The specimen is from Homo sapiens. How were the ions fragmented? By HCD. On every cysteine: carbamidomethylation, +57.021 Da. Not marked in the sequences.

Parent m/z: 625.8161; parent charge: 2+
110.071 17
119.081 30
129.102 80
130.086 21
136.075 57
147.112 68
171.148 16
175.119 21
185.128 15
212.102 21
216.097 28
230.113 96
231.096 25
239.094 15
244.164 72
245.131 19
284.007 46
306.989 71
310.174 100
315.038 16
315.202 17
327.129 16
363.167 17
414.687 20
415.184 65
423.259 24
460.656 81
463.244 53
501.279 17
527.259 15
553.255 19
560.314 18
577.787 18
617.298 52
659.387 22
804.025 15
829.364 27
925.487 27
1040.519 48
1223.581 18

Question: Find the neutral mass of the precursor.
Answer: 1249.618 Da; that is (m/z − 1.00728) times 2.

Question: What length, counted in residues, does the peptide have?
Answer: Residues: 10.

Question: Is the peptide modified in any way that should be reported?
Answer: No, there is none to report.

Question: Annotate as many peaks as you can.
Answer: y1 at 147.112; y2 at 310.174; y3 at 423.259; y4 at 560.314; y5 at 659.387; y7 at 925.487; y7++ at 463.244; b2 at 212.102; b7++ at 414.687; y1-H2O at 129.102; y1-NH3 at 130.086; prec-NH3++ at 617.298; immonium H at 110.071; immonium Y at 136.075

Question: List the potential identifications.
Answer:
#1 PNNHEVHIYK (99%)

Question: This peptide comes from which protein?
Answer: Actin-related protein 2/3 complex subunit 1A (ARPC1A, Q92747), residues 27 to 36.

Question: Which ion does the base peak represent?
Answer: The peak at m/z 310.174 comes from y2, that is, the last 2 residues (YK), charge 1+.

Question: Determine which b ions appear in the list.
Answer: b2 and b7.